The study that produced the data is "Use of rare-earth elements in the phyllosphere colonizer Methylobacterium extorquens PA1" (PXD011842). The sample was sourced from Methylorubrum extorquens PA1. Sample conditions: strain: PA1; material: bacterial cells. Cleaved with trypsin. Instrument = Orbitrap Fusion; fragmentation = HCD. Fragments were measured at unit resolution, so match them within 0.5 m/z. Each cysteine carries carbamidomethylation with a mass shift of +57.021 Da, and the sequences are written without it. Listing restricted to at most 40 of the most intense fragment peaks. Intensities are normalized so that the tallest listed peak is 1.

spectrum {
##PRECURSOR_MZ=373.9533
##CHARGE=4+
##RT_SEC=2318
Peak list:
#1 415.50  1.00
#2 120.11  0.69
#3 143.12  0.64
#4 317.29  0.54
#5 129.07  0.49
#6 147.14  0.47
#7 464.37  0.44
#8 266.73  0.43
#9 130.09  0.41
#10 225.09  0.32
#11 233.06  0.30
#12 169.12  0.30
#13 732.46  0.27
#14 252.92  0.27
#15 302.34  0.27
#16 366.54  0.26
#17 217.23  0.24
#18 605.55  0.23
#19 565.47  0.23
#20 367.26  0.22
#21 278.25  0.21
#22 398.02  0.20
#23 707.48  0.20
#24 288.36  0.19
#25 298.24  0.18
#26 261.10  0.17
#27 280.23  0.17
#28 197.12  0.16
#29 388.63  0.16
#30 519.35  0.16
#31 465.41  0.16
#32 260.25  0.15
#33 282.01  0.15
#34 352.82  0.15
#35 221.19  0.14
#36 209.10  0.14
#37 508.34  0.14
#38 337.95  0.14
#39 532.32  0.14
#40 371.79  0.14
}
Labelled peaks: y1 +K (147.14) | y2 +L (260.25) | y3 +G (317.29) | y4 +F (464.37) | y5 +T (565.47) | b2 +SH (225.09) | b5 +GIH (532.32) | b5++ (266.73) | b6++ +A (302.34) | b7 +E (732.46) | b8++ +P (415.50) | y1-H2O (129.07) | a2 (197.12) | imm. F (120.11) | y4 isotope (465.41)
Putative IDs:
1) SHGIHAEPVTFGLK, firm
Theoretical neutral mass: 1491.7834 Da
Precursor error: +0.5 ppm
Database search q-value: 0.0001